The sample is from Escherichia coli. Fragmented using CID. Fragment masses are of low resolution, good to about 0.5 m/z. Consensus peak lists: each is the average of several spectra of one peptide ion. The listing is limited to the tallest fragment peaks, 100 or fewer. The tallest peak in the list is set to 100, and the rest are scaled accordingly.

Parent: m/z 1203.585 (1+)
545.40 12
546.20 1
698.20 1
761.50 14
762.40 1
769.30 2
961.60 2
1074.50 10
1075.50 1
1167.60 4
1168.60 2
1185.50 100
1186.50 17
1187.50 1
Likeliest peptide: ELAESEGAIER
Reliability: good
Close rivals: none in contention
Modified residues: none
Molecular formula: C49H82N14O21
Calculated mass: 1202.5779 Da
Explained intensity: 82%
Bond coverage: 3 of 10
Protein match: Transaldolase B (talB, P0A870)
Position in protein: 251-261
Order taken from the database: L2-E4, S5-E6, G7-R11
Matched peaks: 545.40 (y5), 761.50 (y7), 1074.50 (y10), 1185.50 (precursor-H2O), 762.40 (y7 M+1), 1075.50 (y10 M+1)